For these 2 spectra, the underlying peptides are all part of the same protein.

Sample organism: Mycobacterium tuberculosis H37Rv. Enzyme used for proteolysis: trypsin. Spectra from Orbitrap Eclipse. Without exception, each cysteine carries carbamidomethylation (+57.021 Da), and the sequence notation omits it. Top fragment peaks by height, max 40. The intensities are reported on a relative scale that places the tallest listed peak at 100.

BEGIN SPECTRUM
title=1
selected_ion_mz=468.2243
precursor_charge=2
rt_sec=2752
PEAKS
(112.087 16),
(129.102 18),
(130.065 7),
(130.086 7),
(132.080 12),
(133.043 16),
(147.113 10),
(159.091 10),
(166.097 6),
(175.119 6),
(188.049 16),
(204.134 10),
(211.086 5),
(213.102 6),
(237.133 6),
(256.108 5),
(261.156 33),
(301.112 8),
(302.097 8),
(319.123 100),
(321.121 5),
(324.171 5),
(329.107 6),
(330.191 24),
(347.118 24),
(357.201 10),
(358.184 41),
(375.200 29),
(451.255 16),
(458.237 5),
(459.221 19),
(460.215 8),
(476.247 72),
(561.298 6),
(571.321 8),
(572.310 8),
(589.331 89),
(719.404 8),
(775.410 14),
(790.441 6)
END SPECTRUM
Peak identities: a2 = 319.123, y6 = 589.331, y5 = 476.247, y3 = 261.156, y4 = 375.200, b2 = 347.118, prec-18^2 = 459.221, y1-18 = 129.102, a1 = 133.043, y7 = 775.410, Imm-W = 159.091, y2 = 204.134, y1 = 147.113, y6-18 = 571.321, y6-17 = 572.310, y1-17 = 130.086, b2-18 = 329.107, y5-18 = 458.237
Peptide call: CWITNGGK, confident, 99%

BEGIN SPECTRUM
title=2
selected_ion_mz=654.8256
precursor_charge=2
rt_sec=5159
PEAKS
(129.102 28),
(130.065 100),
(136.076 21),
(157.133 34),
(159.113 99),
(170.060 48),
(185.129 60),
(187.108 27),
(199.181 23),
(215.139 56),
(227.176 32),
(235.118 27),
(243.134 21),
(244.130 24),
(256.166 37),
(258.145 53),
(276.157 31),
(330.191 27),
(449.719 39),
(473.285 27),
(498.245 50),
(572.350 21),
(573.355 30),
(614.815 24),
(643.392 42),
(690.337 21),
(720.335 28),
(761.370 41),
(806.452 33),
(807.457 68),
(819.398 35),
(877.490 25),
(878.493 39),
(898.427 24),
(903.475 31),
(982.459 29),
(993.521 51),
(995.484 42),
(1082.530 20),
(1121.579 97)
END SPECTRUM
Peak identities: a2 = 215.139, y2-18 = 258.145, y9^2 = 498.245, y9 = 995.484, y7 = 761.370, y8^2 = 449.719, b8 = 819.398, y2 = 276.157, y1-18 = 129.102, y8 = 898.427, b2 = 243.134, y6 = 690.337
Peptide call: EIAPHAAEVDEK, confident, 99%
Further peaks fit a co-eluting peptide: SVGADAYAVAVQR, charge 2, m/z 653.84; its peaks: b2 = 187.108, b3 = 244.130, y4 = 473.285, y5 = 572.350, y6 = 643.392, y7 = 806.452, y8 = 877.490

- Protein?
  Probable acyl-CoA dehydrogenase FadE25 (fadE25, P9WQG1).

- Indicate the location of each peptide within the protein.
  EIAPHAAEVDEK (33-44), CWITNGGK (164-171).

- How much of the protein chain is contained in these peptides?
  20 of 389 residues, which is 5%.